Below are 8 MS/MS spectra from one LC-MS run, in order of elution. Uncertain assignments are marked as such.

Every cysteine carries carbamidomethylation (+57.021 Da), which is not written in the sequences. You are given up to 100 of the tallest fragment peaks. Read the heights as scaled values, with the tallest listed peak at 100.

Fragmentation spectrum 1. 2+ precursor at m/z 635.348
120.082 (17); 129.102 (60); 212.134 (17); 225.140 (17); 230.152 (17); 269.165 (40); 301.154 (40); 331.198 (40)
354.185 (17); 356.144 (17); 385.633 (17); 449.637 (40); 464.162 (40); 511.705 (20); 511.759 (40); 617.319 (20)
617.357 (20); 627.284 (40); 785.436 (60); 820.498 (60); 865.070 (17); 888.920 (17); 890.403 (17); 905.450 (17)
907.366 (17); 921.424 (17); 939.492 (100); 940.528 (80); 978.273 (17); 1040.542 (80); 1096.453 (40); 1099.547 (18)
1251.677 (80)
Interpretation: TKTPGPGGQSALR
Confidence: 90%
Bonds covered: 3 of 12
Order not fixed by the main ion series: T1-K2, P4-G5, P6-R13
Fragment annotation: 230.15 is b2, 331.20 is b3, 785.44 is y8, 939.49 is y10, 1040.54 is y11

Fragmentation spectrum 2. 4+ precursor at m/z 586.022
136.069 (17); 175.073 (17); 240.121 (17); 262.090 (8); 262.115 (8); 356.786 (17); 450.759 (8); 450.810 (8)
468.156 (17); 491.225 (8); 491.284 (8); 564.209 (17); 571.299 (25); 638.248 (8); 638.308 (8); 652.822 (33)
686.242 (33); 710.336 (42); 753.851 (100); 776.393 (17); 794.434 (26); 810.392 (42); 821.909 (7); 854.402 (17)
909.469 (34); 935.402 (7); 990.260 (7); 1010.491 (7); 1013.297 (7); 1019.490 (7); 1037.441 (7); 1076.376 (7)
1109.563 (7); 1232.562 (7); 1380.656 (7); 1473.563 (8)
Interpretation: SSEETTSLSDYVTRM[+15.9949]PEHQK
Confidence: 90%
Bonds covered: 7 of 19
Order not fixed by the main ion series: E4-S7, V12-K20
Fragment annotation: 175.07 is b2, 571.30 is y9^2+, 652.82 is y10^2+, 710.34 is y11^2+, 753.85 is y12^2+, 810.39 is y13^2+, 1010.49 is y17-18^2+, 1019.49 is y17^2+, 1037.44 is b10

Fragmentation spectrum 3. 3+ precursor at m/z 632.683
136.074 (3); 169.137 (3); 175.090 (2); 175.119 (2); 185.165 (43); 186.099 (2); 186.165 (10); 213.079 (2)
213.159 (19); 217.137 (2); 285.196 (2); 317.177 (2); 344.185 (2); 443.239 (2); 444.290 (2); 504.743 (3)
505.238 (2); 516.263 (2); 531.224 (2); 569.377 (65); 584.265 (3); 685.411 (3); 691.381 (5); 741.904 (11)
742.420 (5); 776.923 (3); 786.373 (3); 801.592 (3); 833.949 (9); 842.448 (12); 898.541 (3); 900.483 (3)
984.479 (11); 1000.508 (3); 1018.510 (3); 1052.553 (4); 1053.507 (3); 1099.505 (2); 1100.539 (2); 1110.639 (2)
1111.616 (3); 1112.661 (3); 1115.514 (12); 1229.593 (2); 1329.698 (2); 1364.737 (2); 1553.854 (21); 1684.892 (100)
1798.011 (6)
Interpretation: VIMATNRPDTLDPALLR
Confidence: 90%
Bonds covered: 5 of 16
Order not fixed by the main ion series: V1-I2, A4-D9, T10-D12, P13-L16
Fragment annotation: 175.12 is y1, 185.17 is a2, 213.16 is b2, 285.20 is y5^2+, 443.24 is ATNR internal, 569.38 is y5, 776.92 is y14^2+, 833.95 is y15-17^2+, 842.45 is y15^2+, 898.54 is y8

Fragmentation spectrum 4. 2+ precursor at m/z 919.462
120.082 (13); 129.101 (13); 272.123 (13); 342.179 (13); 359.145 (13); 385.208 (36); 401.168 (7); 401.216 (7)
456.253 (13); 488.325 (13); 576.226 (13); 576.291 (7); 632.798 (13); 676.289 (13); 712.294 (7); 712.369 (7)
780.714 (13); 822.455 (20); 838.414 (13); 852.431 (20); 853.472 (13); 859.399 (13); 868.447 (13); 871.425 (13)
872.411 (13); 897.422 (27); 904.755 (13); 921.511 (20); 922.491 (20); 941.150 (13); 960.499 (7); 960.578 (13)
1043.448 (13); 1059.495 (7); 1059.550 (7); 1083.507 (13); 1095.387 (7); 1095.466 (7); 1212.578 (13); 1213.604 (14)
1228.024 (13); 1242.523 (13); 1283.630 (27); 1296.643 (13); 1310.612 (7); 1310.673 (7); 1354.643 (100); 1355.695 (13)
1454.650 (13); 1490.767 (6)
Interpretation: DGVIVAADNMGSYGSLLR
Confidence: 90%
Bonds covered: 6 of 17
Order not fixed by the main ion series: D1-V3, D8-G14, S15-R18
Fragment annotation: 272.12 is b3, 385.21 is b4, 488.33 is y4, 1212.58 is y11, 1283.63 is y12, 1354.64 is y13

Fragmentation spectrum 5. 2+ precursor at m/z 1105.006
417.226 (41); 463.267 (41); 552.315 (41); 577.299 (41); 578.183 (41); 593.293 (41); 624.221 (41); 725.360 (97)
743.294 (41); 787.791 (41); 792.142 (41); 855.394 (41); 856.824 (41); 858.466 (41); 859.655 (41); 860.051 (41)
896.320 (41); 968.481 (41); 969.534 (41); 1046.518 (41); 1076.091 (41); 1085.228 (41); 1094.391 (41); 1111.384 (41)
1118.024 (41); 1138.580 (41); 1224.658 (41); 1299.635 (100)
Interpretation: DGYYINGQCGIIMFDVTSR
Confidence: 60%
Fragment annotation: 577.30 is y5, 855.39 is y7, 968.48 is y8, 1138.58 is y10

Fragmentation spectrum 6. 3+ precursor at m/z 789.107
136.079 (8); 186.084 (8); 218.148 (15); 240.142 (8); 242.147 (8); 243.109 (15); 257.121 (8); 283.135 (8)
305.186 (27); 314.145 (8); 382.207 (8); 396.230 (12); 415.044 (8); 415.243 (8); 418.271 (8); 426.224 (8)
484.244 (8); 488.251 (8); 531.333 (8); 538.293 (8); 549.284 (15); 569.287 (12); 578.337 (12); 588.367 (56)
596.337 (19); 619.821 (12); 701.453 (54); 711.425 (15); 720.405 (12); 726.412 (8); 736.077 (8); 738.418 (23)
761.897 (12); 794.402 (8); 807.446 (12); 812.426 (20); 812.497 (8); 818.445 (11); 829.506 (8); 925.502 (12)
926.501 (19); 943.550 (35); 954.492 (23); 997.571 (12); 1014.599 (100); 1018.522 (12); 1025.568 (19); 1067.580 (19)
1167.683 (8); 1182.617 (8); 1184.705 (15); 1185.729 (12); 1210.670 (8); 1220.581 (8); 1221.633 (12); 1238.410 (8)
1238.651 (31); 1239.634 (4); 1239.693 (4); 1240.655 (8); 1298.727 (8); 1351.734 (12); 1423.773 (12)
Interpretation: AAPGQLTVSEINGIANQIGLLSAK
Confidence: 99%
Bonds covered: 14 of 23
Order not fixed by the main ion series: A1-L6, T7-V8, S9-E10, G19-L20, A23-K24
Fragment annotation: 218.15 is y2, 243.11 is NQ internal, 305.19 is y3, 314.15 is ANQ internal, 418.27 is y4, 538.29 is b6, 588.37 is y6, 701.45 is y7, 720.41 is b8-18, 738.42 is b8, 807.45 is b9-18, 812.50 is y8-17, 829.51 is y8, 926.50 is a10, 943.55 is y9, 954.49 is b10, 997.57 is y10-17, 1014.60 is y10, 1067.58 is b11, 1167.68 is y12-17, 1184.71 is y12, 1221.63 is b13-17, 1238.65 is b13, 1298.73 is y13, 1351.73 is b14

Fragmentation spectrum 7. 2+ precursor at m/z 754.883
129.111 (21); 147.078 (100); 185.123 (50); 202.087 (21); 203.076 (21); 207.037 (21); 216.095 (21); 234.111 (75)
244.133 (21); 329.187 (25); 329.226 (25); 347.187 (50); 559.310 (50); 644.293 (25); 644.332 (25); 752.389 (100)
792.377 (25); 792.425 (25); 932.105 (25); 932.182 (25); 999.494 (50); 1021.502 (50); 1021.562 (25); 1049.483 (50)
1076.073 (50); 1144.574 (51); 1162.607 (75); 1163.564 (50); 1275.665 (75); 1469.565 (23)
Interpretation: SGGSVQGAIEYLLSQ
Confidence: 90%
Bonds covered: 7 of 14
Order not fixed by the main ion series: S1-G3, S4-A8, E10-Y11
Fragment annotation: 147.08 is y1, 202.09 is b3, 216.10 is y2-18, 234.11 is y2, 244.13 is GSV internal, 329.19 is y3-18, 347.19 is y3, 644.29 is b8, 752.39 is y6, 1021.50 is a11, 1049.48 is b11, 1144.57 is b12-18, 1275.67 is b13

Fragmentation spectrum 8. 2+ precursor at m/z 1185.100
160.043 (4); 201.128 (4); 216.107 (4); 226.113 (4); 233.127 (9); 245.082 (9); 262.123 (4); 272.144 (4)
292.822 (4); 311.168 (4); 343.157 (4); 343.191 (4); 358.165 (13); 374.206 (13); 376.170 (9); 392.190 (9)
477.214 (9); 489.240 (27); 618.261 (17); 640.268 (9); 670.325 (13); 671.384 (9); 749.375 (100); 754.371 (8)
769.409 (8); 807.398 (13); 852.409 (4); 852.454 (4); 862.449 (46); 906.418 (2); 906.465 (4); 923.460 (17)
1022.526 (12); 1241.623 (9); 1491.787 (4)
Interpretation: LTNFNYVAVGDVDVLPYIDEL
Confidence: 90%
Bonds covered: 6 of 20
Order not fixed by the main ion series: L1-V7, G10-V14, P16-I18, D19-L21
Fragment annotation: 311.17 is b3-18, 343.16 is AVGD internal, 358.17 is y3-18, 374.21 is LPY internal, 376.17 is y3, 749.38 is y6, 852.41 is b7, 862.45 is y7, 906.42 is b8-17, 923.46 is b8, 1022.53 is b9

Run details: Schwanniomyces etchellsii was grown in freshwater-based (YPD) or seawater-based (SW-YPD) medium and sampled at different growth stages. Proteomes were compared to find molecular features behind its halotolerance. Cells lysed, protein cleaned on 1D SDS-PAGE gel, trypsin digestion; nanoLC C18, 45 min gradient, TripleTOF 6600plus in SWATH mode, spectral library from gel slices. Digestion protease: trypsin. Instrument for these spectra: TripleTOF 6600+.